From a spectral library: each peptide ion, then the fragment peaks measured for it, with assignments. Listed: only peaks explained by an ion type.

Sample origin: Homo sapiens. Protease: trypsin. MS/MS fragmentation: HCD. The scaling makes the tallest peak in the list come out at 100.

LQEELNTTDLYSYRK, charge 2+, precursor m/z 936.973
101.071 13 immonium Q
102.055 9 immonium E
129.102 87 y1-H2O
130.087 13 y1-NH3
147.113 33 y1
225.124 15 b2-NH3
242.150 100 b2
371.191 30 b3
387.153 11 internal QEE
500.233 31 b4
553.311 13 y4
716.370 14 y5
829.451 40 y6
944.470 12 y7
1045.531 16 y8
1146.565 15 y9
1260.631 56 y10
1631.795 19 y13
Confidence in the match: 99%

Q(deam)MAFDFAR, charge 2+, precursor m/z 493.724
102.055 12 a1
104.053 11 immonium M
112.087 2 immonium R-NH3
120.081 100 immonium F
158.092 10 y1-NH3
175.091 3 internal MA-CO
175.119 35 y1
191.118 19 internal AF-CO
203.084 5 internal MA
219.113 7 internal AF
229.128 6 y2-NH3
233.095 32 a2
235.107 9 internal FD-CO
243.080 9 b2-H2O
246.156 12 y2
261.090 9 b2
263.102 11 internal FD
314.116 6 b3-H2O
332.127 6 b3
334.138 8 internal AFD
376.198 6 y3-NH3
393.223 58 y3
508.251 46 y4
655.318 28 y5
726.355 43 y6
857.397 3 y7
Confidence in the match: 99%